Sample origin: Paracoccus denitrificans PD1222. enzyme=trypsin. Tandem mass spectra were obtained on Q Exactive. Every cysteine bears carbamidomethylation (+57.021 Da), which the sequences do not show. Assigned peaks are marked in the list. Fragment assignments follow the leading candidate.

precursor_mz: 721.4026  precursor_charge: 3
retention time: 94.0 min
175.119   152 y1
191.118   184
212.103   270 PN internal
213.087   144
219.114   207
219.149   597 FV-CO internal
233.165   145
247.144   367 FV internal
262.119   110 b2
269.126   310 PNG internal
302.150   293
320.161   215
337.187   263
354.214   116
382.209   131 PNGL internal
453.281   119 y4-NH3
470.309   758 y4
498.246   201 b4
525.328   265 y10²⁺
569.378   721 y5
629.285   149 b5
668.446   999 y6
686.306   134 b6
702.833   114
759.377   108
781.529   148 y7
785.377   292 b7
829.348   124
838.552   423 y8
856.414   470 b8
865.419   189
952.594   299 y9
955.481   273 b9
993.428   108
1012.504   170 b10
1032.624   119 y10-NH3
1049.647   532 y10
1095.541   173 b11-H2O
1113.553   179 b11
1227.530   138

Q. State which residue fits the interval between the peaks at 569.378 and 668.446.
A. The separation is 99.068, consistent with valine (V) at residue mass 99.068.

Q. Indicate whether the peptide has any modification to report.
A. No, none.

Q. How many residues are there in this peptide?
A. A total of 21 residues.

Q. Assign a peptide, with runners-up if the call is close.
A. {"NFVHMGVAVGTPNGLVVPVVR": "99%"}